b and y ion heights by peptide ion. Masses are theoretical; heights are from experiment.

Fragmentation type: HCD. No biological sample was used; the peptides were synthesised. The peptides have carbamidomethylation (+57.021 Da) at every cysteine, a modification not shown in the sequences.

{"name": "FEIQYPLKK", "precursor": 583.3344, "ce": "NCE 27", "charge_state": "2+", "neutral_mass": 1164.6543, "peak_mz": [147.113,275.208,277.118,390.202,445.279,485.345,509.800,518.261,648.408,681.324,776.466,889.551,1018.593], "intensity": [13.0,6.0,100.0,10.0,29.0,39.0,9.0,7.0,36.0,9.0,35.0,91.0,18.0], "ann": ["y1+","y2+","b2+","b3+","y7++","y4+","y8++","b4+","y5+","b5+","y6+","y7+","y8+"]}

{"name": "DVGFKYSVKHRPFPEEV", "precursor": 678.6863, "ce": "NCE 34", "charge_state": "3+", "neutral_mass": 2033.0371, "peak_mz": [118.086,215.103,247.129,272.124,419.193,473.224,505.756,547.287,569.804,620.293,659.357,662.854,710.351,717.345,744.386,781.417,797.383,808.433,873.446,881.967,894.465,896.451,910.478,958.986,1010.505,1138.600,1324.701], "intensity": [100.0,95.0,10.0,95.0,20.0,55.0,15.0,5.0,5.0,5.0,20.0,5.0,15.0,10.0,20.0,45.0,10.0,20.0,30.0,5.0,55.0,5.0,55.0,20.0,50.0,20.0,10.0], "ann": ["y1+","b2+","y2+","b3+","b4+","y4+","y8++","b5+","y9++","y5+","b11++","y11++","b6+","y6+","y12++","b13++","b7+","y13++","y7+","y14++","b15++","b8+","y15++","b16++","y8+","y9+","y11+"]}

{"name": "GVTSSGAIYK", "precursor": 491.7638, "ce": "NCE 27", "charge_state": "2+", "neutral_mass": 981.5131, "peak_mz": [147.113,157.097,258.145,310.176,345.177,363.195,413.719,423.260,494.297,551.319,638.351,725.383,826.430,836.415], "intensity": [8.0,57.0,19.0,21.0,2.0,1.0,30.0,6.0,3.0,18.0,45.0,51.0,100.0,1.0], "ann": ["y1+","b2+","b3+","y2+","b4+","y7++","y8++","y3+","y4+","y5+","y6+","y7+","y8+","b9+"]}

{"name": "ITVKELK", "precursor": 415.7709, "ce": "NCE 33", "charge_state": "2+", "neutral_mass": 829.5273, "peak_mz": [147.113,215.139,260.197,359.229,389.239,517.334,571.345,616.403,717.451], "intensity": [100.0,31.0,39.0,23.0,29.0,48.0,28.0,63.0,98.0], "ann": ["y1+","b2+","y2+","y6++","y3+","y4+","b5+","y5+","y6+"]}

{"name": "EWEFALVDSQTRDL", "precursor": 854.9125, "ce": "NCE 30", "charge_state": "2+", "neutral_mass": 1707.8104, "peak_mz": [316.129,403.230,445.172,504.278,592.240,632.336,663.277,719.368,776.361,834.395,875.430,933.464,1046.548,1117.585,1264.653,1393.696,1462.696], "intensity": [33.0,8.0,35.0,16.0,6.0,9.0,17.0,52.0,10.0,96.0,3.0,100.0,83.0,63.0,47.0,23.0,1.0], "ann": ["b2+","y3+","b3+","y4+","b4+","y5+","b5+","y6+","b6+","y7+","b7+","y8+","y9+","y10+","y11+","y12+","b12+"]}

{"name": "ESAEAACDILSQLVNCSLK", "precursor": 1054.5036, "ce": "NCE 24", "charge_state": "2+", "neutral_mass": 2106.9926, "peak_mz": [147.113,260.197,288.119,347.229,417.162,488.199,507.260,559.236,621.302,719.266,720.371,775.389,810.908,833.455,834.293,846.426,910.948,946.466,947.378,961.514,1048.546,1060.462,1147.494,1161.630,1274.714,1275.552,1388.636,1389.741,1487.705,1549.771,1620.808,1691.845,1761.778], "intensity": [9.0,5.0,8.0,17.0,10.0,15.0,21.0,23.0,68.0,8.0,36.0,2.0,3.0,35.0,20.0,3.0,4.0,4.0,28.0,27.0,100.0,20.0,7.0,71.0,22.0,7.0,11.0,24.0,11.0,35.0,27.0,14.0,3.0], "ann": ["y1+","y2+","b3+","y3+","b4+","b5+","y4+","b6+","y5+","b7+","y6+","y13++","y14++","y7+","b8+","y15++","y16++","y17++","b9+","y8+","y9+","b10+","b11+","y10+","y11+","b12+","b13+","y12+","b14+","y13+","y14+","y15+","b16+"]}

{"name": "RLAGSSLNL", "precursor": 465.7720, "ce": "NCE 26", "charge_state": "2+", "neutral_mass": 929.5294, "peak_mz": [132.102,246.145,270.192,286.661,341.230,343.203,359.229,398.251,400.225,485.283,572.315,685.399,799.442], "intensity": [23.0,36.0,2.0,2.0,4.0,4.0,1.0,3.0,3.0,13.0,100.0,100.0,59.0], "ann": ["y1+","y2+","b2+","b6++","b3+","b7++","y3+","b4+","b8++","b5+","b6+","b7+","b8+"]}

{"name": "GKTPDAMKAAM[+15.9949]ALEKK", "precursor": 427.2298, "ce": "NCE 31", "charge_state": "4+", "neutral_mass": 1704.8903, "peak_mz": [138.108,147.113,186.124,250.129,259.171,275.208,287.171,373.516,384.224,403.223,403.726,404.250,439.244,450.734,473.916,486.253,499.251,503.292,507.599,517.334,550.297,568.812,570.288,588.372,604.331,661.844,701.329,710.370,735.407,806.444,877.481], "intensity": [8.3,88.9,83.3,5.6,11.1,69.4,36.1,8.3,8.3,22.2,5.6,38.9,25.0,5.6,100.0,50.0,13.9,36.1,47.2,38.9,8.3,25.0,8.3,38.9,27.8,55.6,8.3,25.0,11.1,5.6,16.7], "ann": ["y2++","y1+","b2+","b5++","y4++","y2+","b3+","b11+++","b4+","y11+++","y7++","y3+","y8++","b9++","y13+++","b10++","b5+","y9++","y14+++","y4+","y15+++","y10++","b6+","y5+","y11++","y12++","b7+","y13++","y6+","y7+","y8+"]}

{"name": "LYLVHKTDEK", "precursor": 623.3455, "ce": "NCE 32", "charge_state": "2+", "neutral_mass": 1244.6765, "peak_mz": [147.113,276.155,277.155,379.196,390.239,391.182,428.730,485.272,485.771,489.307,492.230,550.293,566.803,620.325,626.366,754.461,757.384,855.509,856.452,969.536,970.536,1099.578,1132.600], "intensity": [17.0,46.0,100.0,16.0,42.0,5.0,8.0,35.0,18.0,5.0,20.0,2.0,29.0,26.0,10.0,7.0,67.0,2.0,44.0,46.0,53.0,6.0,6.0], "ann": ["y1+","y2+","b2+","y6++","b3+","y3+","y7++","y8++","b8++","b4+","y4+","b9++","y9++","y5+","b5+","b6+","y6+","b7+","y7+","y8+","b8+","b9+","y9+"]}

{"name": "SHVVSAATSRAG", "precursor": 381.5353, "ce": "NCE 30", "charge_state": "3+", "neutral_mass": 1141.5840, "peak_mz": [225.098,246.132,303.178,324.167,390.210,423.235,491.257,510.267,562.294,581.304,633.331,652.341,720.363,819.432], "intensity": [35.0,6.0,9.0,37.0,72.0,11.0,100.0,11.0,23.0,16.0,5.0,5.0,9.0,8.0], "ann": ["b2+","y5++","y3+","b3+","y4+","b4+","y5+","b5+","y6+","b6+","y7+","b7+","y8+","y9+"]}

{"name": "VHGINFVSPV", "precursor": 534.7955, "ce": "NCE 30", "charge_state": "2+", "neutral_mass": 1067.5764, "peak_mz": [118.086,215.139,237.135,294.156,302.171,407.240,427.730,476.256,521.283,668.352,767.420,854.452], "intensity": [4.0,100.0,5.0,3.0,25.0,4.0,2.0,2.0,5.0,18.0,14.0,15.0], "ann": ["y1+","y2+","b2+","b3+","y3+","b4+","b8++","b9++","b5+","b6+","b7+","b8+"]}

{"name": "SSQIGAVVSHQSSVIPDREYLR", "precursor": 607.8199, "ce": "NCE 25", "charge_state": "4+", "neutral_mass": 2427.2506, "peak_mz": [175.071,303.130,416.214,533.946,562.957,595.980,629.002,652.681,667.857,671.689,709.383,731.886,752.069,800.416,843.932,893.466,1007.029], "intensity": [5.0,12.0,5.0,2.0,3.0,9.0,10.0,8.0,3.0,100.0,47.0,3.0,7.0,2.0,7.0,4.0,2.0], "ann": ["b2+","b3+","b4+","y13+++","y14+++","y15+++","y16+++","y17+++","y11++","y18+++","y19+++","y12++","y20+++","y13++","y14++","y15++","y18++"]}